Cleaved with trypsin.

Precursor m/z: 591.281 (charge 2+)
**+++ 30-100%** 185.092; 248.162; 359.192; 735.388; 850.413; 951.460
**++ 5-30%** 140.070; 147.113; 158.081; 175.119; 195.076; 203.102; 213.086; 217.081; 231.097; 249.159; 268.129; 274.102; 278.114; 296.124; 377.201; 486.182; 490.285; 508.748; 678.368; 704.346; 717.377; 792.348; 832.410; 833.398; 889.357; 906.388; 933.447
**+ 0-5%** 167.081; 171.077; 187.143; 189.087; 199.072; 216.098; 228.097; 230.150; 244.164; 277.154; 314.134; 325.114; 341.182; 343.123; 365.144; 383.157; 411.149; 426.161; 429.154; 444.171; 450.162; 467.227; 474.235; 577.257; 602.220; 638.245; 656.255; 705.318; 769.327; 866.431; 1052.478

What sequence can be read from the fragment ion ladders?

A neutral mass of 1180.547 Da follows from the precursor at m/z 591.281 with charge 2+.

y ladder as read from the C-terminus, with water plus a proton (19.018) as the base:
y1 147.113: +128.095 = K
y2 248.162: +101.049 = T
y3 377.201: +129.039 = E
y4 490.285: +113.084 = L/I
y6 678.368: +188.083 = maybe S + T; order not shown
y7 735.388: +57.020 = G
y8 850.413: +115.025 = D
y9 951.460: +101.047 = T
MH+ - last y ion: 230.09 = maybe E + T, or M + V; order not shown

Result: {230.09}TDG{188.083}LETK, incomplete where a mass is shown. Mass does not tell L from I, so L stands for either.

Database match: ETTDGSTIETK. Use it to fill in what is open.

The gap of 230.09 is ET, calculated 230.090.
The gap of 188.083 is ST, calculated 188.080.
Total: 1180.546 Da calculated, 1180.547 Da from the precursor.

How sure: confident, 99%
Annotated peaks: 147.113 y1, 248.162 y2, 377.201 y3, 490.285 y4, 678.368 y6, 735.388 y7, 850.413 y8, 951.460 y9, 231.097 b2, 230.150 y2-H2O, 359.192 y3-H2O, 717.377 y7-H2O, 832.410 y8-H2O, 933.447 y9-H2O, 467.227 y9-H2O²⁺, 213.086 b2-H2O, 314.134 b3-H2O, 486.182 b5-H2O, 203.102 a2, 171.077 internal ST-H2O, 189.087 internal ST, 199.072 internal TD-H2O, 217.081 internal TD, 274.102 internal TDG